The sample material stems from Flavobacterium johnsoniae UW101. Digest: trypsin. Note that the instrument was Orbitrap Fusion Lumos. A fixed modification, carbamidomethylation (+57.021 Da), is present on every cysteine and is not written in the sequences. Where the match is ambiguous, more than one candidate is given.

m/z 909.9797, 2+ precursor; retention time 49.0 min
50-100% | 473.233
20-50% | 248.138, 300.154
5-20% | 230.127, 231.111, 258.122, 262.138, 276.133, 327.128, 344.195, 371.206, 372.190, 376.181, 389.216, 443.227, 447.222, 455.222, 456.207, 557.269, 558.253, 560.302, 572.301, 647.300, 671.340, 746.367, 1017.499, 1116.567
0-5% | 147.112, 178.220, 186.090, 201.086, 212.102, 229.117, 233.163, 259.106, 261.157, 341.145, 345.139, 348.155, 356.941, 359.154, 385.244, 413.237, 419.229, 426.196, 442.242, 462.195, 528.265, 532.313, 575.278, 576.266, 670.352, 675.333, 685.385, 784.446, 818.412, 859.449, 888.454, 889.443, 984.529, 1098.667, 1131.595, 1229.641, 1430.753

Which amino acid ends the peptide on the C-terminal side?
Lysine, symbol K.

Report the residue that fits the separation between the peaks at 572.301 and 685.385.
That is a gap of 113.084, so it matches leucine or isoleucine (L/I) (residue mass 113.084).

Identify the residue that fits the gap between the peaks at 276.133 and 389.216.
The gap is 113.083, which matches leucine or isoleucine (L/I), residue mass 113.084.

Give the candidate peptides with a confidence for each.
QFIADLFAEVIVPNDK
How sure: firm
Competing matches: none close

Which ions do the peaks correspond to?
473.233 [y4], 248.138 [a2], 300.154 [IAD internal], 276.133 [b2], 372.190 [b3-NH3], 572.301 [y5], 262.138 [y2], 376.181 [y3], 258.122 [b2-H2O], 557.269 [b5-H2O], 558.253 [b5-NH3], 327.128 [PND internal], 389.216 [b3], 447.222 [FIAD internal], 1017.499 [b9-H2O], 456.207 [y4-NH3], 671.340 [b6-NH3], 371.206 [b3-H2O], 455.222 [y4-H2O], 1116.567 [b10-H2O], 443.227 [b4-NH3], 233.163 [FI-CO internal], 259.106 [b2-NH3], 212.102 [PN internal], 359.154 [y3-NH3], 147.112 [y1], 413.237 [IADL internal], 348.155 [FAE internal], 984.529 [y9], 888.454 [b8-H2O], 685.385 [y6], 426.196 [VPND internal], 575.278 [b5], 889.443 [b8-NH3], 1131.595 [y10], 1229.641 [b11-H2O], 1430.753 [y13], 442.242 [b4-H2O], 670.352 [b6-H2O], 261.157 [FI internal], 784.446 [y7], 229.117 [DL internal], 201.086 [AE internal]